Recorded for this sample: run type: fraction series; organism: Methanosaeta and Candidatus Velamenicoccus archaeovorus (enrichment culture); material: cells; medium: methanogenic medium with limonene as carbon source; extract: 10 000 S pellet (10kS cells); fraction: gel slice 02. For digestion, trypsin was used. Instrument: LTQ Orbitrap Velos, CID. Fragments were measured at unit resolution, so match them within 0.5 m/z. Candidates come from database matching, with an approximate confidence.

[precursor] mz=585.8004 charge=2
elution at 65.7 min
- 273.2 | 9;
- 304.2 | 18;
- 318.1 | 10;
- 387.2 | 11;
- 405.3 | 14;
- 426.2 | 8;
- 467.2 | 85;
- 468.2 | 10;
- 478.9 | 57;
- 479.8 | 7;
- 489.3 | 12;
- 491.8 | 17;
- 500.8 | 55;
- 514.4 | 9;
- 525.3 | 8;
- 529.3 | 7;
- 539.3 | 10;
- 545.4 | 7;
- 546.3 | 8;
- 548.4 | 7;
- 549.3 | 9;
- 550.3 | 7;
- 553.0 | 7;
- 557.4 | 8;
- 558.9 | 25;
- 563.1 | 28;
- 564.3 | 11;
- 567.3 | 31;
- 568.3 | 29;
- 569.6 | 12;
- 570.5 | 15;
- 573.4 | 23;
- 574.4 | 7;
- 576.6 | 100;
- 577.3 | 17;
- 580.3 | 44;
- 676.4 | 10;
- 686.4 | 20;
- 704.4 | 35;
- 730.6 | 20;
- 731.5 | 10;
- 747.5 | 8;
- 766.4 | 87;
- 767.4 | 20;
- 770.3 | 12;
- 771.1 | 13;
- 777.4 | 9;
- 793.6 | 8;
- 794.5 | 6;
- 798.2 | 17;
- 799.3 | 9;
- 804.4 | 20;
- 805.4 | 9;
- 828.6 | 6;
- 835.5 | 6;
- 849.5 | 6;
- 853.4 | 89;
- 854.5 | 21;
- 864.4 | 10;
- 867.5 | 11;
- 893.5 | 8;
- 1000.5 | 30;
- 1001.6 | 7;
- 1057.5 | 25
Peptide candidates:
- LGFSWLYER 0.99
Molecular formula: C57H79N13O14 | Theoretical neutral mass: 1169.5869 Da | Share of listed intensity explained: 56% | Cleavages seen: 7 of 8 | Neutral mass: 1169.586 Da | Residues the ladder does not order: E8-R9
Interpreted peaks:
m/z 576.6: prec-H2O^2+
m/z 853.4: y6
m/z 766.4: y5
m/z 467.2: y3
m/z 500.8: y7^2+
m/z 580.3: y4
m/z 704.4: b6
m/z 1000.5: y7
m/z 1057.5: y8
m/z 854.5: y6 13C
m/z 767.4: y5 13C
m/z 686.4: b6-H2O
m/z 304.2: y2
m/z 405.3: b4
m/z 867.5: b7
m/z 387.2: b4-H2O
m/z 468.2: y3 13C
m/z 318.1: b3
m/z 1001.6: y7 13C
m/z 529.3: y8^2+
m/z 835.5: y6-H2O
m/z 849.5: b7-H2O